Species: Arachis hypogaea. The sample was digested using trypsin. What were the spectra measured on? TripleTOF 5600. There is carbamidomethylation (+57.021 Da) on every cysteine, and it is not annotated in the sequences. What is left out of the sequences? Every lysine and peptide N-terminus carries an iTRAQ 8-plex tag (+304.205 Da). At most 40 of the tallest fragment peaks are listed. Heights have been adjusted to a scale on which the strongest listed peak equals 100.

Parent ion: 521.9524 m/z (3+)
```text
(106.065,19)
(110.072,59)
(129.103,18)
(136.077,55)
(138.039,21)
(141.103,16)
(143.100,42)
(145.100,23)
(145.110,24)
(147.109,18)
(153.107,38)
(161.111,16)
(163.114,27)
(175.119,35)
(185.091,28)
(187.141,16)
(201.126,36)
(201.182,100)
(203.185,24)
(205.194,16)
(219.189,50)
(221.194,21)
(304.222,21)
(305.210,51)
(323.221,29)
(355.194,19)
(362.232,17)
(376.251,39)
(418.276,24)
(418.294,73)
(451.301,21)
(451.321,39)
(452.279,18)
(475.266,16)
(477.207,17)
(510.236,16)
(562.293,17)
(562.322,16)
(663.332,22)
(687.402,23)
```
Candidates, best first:
- LPN[Deamidated]GITTSAQTR (confidence 90%)
- LPNGITTSAQTR at M+1 (confidence 5%)
Formula: C59[13C]7H114N19[15N]O23 | Error: -13.9 ppm | Bonds covered: 6 of 11 | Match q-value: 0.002 | Precursor neutral mass: 1562.835 Da
Assigned peaks (first sequence):
```text
(106.065,19) ?
(110.072,59) ?
(129.103,18) ?
(136.077,55) ?
(138.039,21) ?
(141.103,16) ?
(143.100,42) ?
(145.100,23) ?
(145.110,24) ?
(147.109,18) ?
(153.107,38) ?
(161.111,16) ?
(163.114,27) ?
(175.119,35) y_1+
(185.091,28) ?
(187.141,16) ?
(201.126,36) ?
(201.182,100) ?
(203.185,24) ?
(205.194,16) ?
(219.189,50) ?
(221.194,21) ?
(304.222,21) ?
(305.210,51) tag ion
(323.221,29) ?
(355.194,19) ?
(362.232,17) ?
(376.251,39) ?
(418.276,24) ?
(418.294,73) b_1+
(451.301,21) ?
(451.321,39) ?
(452.279,18) ?
(475.266,16) y_4+
(477.207,17) ?
(510.236,16) ?
(562.293,17) y_5+
(562.322,16) ?
(663.332,22) y_6+
(687.402,23) b_4+
```